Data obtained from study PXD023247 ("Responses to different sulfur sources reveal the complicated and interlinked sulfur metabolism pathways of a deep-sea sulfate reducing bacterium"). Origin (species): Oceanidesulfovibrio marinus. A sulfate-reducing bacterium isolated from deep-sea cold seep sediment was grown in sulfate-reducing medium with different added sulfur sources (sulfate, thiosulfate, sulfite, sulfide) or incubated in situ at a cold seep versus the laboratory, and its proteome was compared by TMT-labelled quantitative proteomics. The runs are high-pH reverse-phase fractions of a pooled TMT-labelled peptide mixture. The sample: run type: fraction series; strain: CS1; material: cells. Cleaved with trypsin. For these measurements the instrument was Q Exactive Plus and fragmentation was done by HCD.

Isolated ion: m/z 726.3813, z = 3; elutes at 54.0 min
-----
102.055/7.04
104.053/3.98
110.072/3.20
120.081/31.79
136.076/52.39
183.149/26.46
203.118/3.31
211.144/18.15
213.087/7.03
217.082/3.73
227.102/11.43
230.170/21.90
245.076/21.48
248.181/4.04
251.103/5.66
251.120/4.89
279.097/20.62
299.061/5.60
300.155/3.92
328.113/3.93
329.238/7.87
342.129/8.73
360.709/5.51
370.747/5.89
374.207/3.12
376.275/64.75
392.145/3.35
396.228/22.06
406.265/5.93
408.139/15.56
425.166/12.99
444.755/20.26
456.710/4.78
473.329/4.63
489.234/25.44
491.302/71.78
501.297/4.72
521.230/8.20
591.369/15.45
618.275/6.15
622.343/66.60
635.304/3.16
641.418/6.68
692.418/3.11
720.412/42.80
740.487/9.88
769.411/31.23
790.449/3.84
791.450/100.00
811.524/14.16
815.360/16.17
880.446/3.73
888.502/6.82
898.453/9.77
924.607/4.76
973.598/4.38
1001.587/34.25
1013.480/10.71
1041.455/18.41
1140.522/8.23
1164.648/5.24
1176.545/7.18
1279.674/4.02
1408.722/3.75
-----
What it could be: {"(tmt)-VYVEAPIYDEFMDK(tmt)": "99%"}
Mods: a TMT 6/10/11-plex tag on the N-terminus and a TMT 6/10/11-plex tag on K14
Chemical formula: C96[13C]8H155N17[15N]2O29S
Cleavages seen: 12 of 13
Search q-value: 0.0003
Neutral mass: 2176.122 Da
Labelled peaks:
m/z 376.275: y1
m/z 491.302: y2
m/z 622.343: y3
m/z 769.411: y4
m/z 898.453: y5
m/z 1013.480: y6
m/z 1176.545: y7
m/z 329.238: b1
m/z 591.369: b3
m/z 720.412: b4
m/z 791.450: b5
m/z 888.502: b6
m/z 1001.587: b7
m/z 1164.648: b8
m/z 1279.674: b9
m/z 1408.722: b10
m/z 880.446: y5-18
m/z 692.418: a4
m/z 183.149: int. PI-28
m/z 211.144: int. PI
m/z 217.082: int. DE-28
m/z 245.076: int. DE
m/z 251.103: int. YD-28
m/z 279.097: int. YD
m/z 300.155: int. VEA
m/z 374.207: int. PIY
m/z 392.145: int. DEF
m/z 408.139: int. YDE
m/z 489.234: int. PIYD
m/z 618.275: int. PIYDE
m/z 102.055: immonium E
m/z 104.053: immonium M
m/z 120.081: immonium F
m/z 136.076: immonium Y
m/z 230.170: intact tag